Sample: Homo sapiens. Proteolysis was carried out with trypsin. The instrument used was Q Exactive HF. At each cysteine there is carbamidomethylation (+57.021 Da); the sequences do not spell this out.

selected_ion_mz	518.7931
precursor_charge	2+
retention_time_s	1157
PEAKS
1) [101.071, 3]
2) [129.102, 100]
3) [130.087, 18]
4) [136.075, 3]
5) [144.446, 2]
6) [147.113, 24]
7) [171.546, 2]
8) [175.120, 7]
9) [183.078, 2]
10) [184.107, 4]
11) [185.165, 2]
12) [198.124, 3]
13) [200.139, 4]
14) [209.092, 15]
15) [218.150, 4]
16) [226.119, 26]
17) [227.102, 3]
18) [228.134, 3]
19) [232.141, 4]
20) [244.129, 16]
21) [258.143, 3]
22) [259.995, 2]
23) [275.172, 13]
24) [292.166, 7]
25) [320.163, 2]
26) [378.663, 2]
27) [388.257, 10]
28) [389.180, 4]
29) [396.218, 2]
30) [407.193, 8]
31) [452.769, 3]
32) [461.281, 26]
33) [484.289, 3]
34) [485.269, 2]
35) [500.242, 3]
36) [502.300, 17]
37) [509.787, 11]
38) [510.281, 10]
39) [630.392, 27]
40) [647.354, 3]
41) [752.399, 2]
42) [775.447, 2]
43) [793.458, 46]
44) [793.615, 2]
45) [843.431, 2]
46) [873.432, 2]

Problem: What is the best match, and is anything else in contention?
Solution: DKYKNIGAK
Probability correct: 0.99
Lower-ranked matches: nothing close

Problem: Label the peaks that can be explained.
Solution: 129.102 is y1-H2O, 793.458 is y7, 630.392 is y6, 226.119 is b2-H2O, 461.281 is y8 2+, 147.113 is y1, 130.087 is y1-NH3, 502.300 is y5, 244.129 is b2, 275.172 is y3, 509.787 is p-H2O 2+, 388.257 is y4, 510.281 is p-NH3 2+, 407.193 is b3, 292.166 is internal-KY, 200.139 is y2-H2O, 218.150 is y2, 389.180 is b3-H2O, 227.102 is b2-NH3, 452.769 is y8-NH3 2+, 228.134 is internal-NI, 136.075 is imm(Y), 258.143 is y3-NH3, 485.269 is y5-NH3

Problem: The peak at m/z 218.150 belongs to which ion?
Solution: m/z 218.150, ion y2, the last 2 residues (AK), charge 1+.

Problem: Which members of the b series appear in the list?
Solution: b2 and b3.

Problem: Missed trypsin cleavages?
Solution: 2 missed: after K2 and K4.

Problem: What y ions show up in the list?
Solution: y1, y2, y3, y4, y5, y6, y7 and y8.